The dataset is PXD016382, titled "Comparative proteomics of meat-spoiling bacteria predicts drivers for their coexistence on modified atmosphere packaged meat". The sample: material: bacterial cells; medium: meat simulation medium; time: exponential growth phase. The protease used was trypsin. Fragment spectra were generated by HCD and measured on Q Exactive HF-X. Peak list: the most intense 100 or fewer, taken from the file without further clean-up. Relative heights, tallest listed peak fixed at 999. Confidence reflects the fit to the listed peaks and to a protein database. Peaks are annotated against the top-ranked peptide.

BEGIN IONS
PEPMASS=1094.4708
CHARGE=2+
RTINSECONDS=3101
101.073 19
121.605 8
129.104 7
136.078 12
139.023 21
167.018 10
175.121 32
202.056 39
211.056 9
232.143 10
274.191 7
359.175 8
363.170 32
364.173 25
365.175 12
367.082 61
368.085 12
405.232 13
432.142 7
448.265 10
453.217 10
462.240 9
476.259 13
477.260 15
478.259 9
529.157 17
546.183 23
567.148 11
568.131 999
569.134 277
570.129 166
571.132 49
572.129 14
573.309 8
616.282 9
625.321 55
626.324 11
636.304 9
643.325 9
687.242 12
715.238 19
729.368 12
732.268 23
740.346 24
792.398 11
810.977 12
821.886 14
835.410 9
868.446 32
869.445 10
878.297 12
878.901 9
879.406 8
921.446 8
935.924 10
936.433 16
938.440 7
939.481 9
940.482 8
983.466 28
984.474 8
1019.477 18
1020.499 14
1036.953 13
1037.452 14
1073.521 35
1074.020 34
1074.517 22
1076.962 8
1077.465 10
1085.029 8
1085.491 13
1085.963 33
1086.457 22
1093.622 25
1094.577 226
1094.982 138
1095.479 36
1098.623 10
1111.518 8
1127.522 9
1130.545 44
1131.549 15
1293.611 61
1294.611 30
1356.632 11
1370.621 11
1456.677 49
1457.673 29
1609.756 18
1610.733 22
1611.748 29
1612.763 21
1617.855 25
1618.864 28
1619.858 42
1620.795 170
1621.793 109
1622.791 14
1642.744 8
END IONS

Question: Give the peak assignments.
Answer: 1293.611: y10, 625.321: y5, 1456.677: y11, 1130.545: y9, 1085.963: parent-NH3^2+, 175.121: y1, 868.446: y7, 1294.611: y10 isotope, 1457.673: y11 isotope, 983.466: y8, 740.346: y6, 732.268: b6, 546.183: b5, 1086.457: parent-NH3^2+ isotope, 715.238: b6-NH3, 529.157: b5-NH3, 936.433: y14^2+ isotope, 1131.549: y9 isotope, 821.886: y12^2+, 1037.452: y16^2+ isotope, 1036.953: y16^2+, 405.232: y3, 136.078: imm. Y, 626.324: y5 isotope, 869.445: y7 isotope, 935.924: y14^2+, 878.901: y13^2+, 984.474: y8 isotope, 1642.744: y12, 879.406: y13^2+ isotope, 432.142: b4, 274.191: y2

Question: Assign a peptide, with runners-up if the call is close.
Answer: DSDNNWYYFDKDGYMVR
Reliability: 0.99

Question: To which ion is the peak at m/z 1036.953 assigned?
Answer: Assignment for m/z 1036.953: y16^2+, i.e. the last 16 residues (SDNNWYYFDKDGYMVR), charge 2+.

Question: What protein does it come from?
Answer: dextransucrase (KIJ07_01180, A0ABS7V231, Leuconostoc gelidum), residues 1157 to 1173.

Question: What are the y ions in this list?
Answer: y1, y2, y3, y5, y6, y7, y8, y9, y10, y11, y12, y13, y14 and y16.

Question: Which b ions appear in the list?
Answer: b4, b5 and b6.